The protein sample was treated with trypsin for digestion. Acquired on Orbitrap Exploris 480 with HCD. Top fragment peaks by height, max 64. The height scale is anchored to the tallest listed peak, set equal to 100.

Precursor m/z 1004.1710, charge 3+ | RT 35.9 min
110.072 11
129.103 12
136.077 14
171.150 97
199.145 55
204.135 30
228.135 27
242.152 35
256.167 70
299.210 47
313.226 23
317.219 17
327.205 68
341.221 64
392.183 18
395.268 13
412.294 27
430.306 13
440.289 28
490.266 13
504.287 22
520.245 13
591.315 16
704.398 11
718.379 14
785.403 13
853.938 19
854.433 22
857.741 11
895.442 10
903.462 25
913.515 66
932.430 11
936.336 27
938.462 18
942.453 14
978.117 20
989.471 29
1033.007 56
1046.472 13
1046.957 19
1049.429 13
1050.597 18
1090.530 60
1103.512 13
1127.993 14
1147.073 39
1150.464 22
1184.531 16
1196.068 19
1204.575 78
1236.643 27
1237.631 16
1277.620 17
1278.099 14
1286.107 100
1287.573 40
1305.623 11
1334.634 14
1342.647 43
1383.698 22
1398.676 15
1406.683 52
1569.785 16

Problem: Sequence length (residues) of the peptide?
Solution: Residues: 28.

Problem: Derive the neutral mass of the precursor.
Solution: By the relation M = (m/z − 1.00728) × 3, M is 3009.491 Da.

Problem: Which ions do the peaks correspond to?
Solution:
204.135  y2
317.219  y3
430.306  y4
913.515  y9
1236.643  y12
1383.698  y13
1569.785  y14
785.403  y14^2
853.938  y15^2
903.462  y16^2
989.471  y18^2
1033.007  y19^2
1147.073  y21^2
1204.575  y22^2
1286.107  y23^2
1342.647  y24^2
1406.683  y26^2
199.145  b2
256.167  b3
327.205  b4
440.289  b5
718.379  b7
1090.530  b11
129.103  y1-H2O
299.210  y3-H2O
412.294  y4-H2O
1196.068  y22-NH3^2
171.150  a2
228.135  int(NL)
242.152  int(GAL)
341.221  int(NLI)
392.183  int(LYD)
110.072  imm(H)
136.077  imm(Y)
854.433  y15^2+i

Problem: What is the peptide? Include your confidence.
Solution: {"VVGALYDIDSGDVHWFGEHPSNANLIGK": 0.99}

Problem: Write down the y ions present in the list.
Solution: y2, y3, y4, y9, y12, y13, y14, y15, y16, y18, y19, y21, y22, y23, y24 and y26.

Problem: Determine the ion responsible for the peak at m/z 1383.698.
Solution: That's y13 at m/z 1383.698, in other words the last 13 residues (FGEHPSNANLIGK), charge 1+.

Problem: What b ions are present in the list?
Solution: b2, b3, b4, b5, b7 and b11.

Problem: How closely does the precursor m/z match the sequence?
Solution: The error is +9.7 ppm relative to the theoretical m/z of 1004.1613.